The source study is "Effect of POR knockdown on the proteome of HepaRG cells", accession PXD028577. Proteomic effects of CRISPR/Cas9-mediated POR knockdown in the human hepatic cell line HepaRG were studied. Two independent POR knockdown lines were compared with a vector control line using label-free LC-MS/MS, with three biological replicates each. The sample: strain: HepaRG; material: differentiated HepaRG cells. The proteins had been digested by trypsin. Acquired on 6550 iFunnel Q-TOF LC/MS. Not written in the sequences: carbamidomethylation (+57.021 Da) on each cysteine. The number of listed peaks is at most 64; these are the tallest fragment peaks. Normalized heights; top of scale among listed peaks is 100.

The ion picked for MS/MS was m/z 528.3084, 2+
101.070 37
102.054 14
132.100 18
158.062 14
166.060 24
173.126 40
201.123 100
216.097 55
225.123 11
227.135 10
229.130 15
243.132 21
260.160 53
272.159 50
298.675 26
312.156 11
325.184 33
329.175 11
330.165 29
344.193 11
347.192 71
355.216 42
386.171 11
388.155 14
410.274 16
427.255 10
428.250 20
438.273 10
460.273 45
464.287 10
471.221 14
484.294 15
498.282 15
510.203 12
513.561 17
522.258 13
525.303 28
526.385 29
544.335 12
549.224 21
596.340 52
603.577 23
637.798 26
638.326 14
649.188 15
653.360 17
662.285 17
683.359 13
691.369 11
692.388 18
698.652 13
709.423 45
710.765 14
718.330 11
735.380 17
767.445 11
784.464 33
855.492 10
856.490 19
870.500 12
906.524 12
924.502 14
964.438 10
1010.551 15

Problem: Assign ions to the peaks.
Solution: imm Q = 101.070, y1 = 132.100, a2 = 173.126, b2 = 201.123, int. SQ = 216.097, y2-NH3 = 243.132, y2 = 260.160, b3 = 272.159, int. PNI = 325.184, y3-NH3 = 330.165, y3 = 347.192, int. NIIS = 428.250, int. PNII = 438.273, y4 = 460.273, int. PNIIS = 525.303, b6 = 596.340, int. PNIISQ = 653.360, b7-NH3 = 692.388, b7 = 709.423, y7 = 784.464, y8 = 855.492, b9 = 924.502

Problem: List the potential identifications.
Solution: SLAPNIISQL
P(correct): 0.99

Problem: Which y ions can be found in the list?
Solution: y1, y2, y3, y4, y7 and y8.